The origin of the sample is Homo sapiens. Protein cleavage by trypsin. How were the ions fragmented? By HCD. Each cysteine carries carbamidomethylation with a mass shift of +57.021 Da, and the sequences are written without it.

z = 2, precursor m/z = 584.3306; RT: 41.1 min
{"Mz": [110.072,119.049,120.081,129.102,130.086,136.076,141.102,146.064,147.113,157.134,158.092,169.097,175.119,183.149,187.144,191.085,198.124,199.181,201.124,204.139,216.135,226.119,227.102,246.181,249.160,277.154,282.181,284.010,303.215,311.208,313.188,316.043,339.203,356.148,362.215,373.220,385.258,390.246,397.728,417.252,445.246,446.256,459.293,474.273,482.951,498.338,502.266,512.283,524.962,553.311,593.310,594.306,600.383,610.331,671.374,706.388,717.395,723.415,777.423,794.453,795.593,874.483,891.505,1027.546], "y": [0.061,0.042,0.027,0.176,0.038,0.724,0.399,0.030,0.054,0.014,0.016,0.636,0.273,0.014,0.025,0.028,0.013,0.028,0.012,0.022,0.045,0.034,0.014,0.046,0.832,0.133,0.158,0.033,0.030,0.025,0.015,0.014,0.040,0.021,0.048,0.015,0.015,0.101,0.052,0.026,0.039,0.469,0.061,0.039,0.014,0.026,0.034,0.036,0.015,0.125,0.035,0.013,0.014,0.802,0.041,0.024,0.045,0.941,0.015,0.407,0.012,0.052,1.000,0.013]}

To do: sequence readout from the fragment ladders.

From precursor m/z 584.3306 and charge 2+, the neutral mass comes to 1166.647 Da.

y series, read from the C-terminus, starting from water plus a proton (19.018):
y1 175.119: +156.101 = R
y2 303.215: +128.096 = K
y3 390.246: +87.031 = S
y4 553.311: +163.065 = Y
y5 610.331: +57.020 = G
y6 723.415: +113.084 = L/I
y7 794.453: +71.038 = A
y8 891.505: +97.052 = P
The gap from the last y ion to the whole peptide (MH+) is 276.15, which corresponds to a mass that would fit L/I + Y

The b-ion series, read from the N-terminus, with a start of 1.007 (one proton):
b2 277.154: +276.147 = a mass that would fit L/I + Y
b4 445.246: +168.092 = a mass that would fit A + P

Combined: [gap 276.147]PALGYSKR. These steps give only the mass of each gap. I and L are not distinguished.

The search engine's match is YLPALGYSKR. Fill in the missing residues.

Gap 276.147 -> YL (276.147)
Total: 1166.645 Da calculated, 1166.647 Da from the precursor.

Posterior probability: 99%
Labelled peaks: 891.505: y8, 723.415: y6, 249.160: a2, 610.331: y5, 136.076: imm. Y, 169.097: int(PA), 446.256: y8^2, 794.453: y7, 141.102: int(PA-CO), 175.119: y1, 282.181: int(LPA), 277.154: b2, 553.311: y4, 390.246: y3, 874.483: y8-NH3, 397.728: y7^2, 362.215: y6^2, 216.135: int(SK), 339.203: int(PALG), 445.246: b4, 593.310: y5-NH3, 502.266: int(PALGY), 303.215: y2, 417.252: a4, 706.388: y6-NH3, 158.092: y1-NH3, 373.220: y3-NH3, 777.423: y7-NH3, 198.124: int(SK-H2O)